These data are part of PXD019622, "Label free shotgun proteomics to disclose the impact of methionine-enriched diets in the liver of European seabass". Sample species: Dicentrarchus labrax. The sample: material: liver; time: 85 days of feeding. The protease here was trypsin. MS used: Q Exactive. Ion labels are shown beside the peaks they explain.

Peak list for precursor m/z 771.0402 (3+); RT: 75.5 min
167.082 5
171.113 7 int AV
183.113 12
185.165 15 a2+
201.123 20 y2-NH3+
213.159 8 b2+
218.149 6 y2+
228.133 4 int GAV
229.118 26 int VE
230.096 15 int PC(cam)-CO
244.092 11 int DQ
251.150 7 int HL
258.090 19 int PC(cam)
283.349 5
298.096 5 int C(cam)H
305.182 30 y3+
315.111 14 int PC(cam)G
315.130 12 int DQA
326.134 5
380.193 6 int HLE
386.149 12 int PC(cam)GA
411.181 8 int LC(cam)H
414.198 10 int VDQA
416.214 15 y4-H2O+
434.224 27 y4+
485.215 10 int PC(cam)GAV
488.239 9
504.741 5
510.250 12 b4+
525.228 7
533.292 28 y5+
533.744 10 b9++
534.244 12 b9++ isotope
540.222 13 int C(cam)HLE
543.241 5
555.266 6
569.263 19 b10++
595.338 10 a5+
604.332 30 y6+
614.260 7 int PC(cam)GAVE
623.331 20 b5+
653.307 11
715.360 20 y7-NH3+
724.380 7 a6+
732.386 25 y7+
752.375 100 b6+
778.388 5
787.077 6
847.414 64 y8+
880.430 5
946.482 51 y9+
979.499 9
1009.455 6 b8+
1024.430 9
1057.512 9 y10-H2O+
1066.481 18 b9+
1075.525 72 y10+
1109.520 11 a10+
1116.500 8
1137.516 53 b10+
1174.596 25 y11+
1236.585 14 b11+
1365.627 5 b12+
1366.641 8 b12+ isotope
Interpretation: VLC(cam)HLEPC(cam)GAVEVDQAVESAK (0.99)
Modified residues: carbamidomethylation on C3 and carbamidomethylation on C8; Elemental formula: C97H159N27O34S2; Monoisotopic mass: 2310.0984 Da; Matched intensity: 90%; Backbone bonds with an ion: 16 of 20; Precursor neutral mass: 2310.099 Da; Order taken from the database: V1-L2, C3-H4, P7-C8, A20-K21